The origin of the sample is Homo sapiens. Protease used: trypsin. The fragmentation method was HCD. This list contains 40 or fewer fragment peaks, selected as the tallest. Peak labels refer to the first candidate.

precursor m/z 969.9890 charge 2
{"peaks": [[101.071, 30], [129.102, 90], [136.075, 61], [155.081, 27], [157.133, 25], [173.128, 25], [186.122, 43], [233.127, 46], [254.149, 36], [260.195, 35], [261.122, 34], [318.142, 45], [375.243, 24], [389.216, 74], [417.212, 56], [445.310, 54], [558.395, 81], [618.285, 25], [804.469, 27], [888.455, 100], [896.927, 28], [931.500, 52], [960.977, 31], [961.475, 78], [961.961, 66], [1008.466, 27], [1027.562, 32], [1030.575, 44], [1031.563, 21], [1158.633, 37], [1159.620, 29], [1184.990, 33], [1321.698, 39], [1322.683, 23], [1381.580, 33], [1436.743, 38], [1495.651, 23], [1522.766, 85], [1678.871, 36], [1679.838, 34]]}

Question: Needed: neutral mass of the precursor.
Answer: 1937.963 Da, i.e. (m/z − 1.00728) × 2.

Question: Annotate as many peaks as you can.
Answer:
- y2, 260.195
- y4, 445.310
- y5, 558.395
- y8, 931.500
- y9, 1030.575
- y10, 1158.633
- y11, 1321.698
- y13, 1522.766
- y15, 1678.871
- y16^2, 888.455
- b2, 261.122
- b3, 318.142
- b4, 417.212
- b6, 618.285
- b9, 1008.466
- b12, 1381.580
- b16^2, 896.927
- y1-H2O, 129.102
- a2, 233.127
- a4, 389.216
- parent-H2O^2, 960.977
- parent-NH3^2, 961.475
- internal PG, 155.081
- internal GK, 186.122
- internal PGV, 254.149
- imm(Q), 101.071
- imm(Y), 136.075

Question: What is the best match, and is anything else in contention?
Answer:
1. YPGVSNYQVEEDIGKLK (very strong, 99%)

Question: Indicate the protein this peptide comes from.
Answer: NEDD8-activating enzyme E1 regulatory subunit (NAE1, Q13564), residues 442 to 458.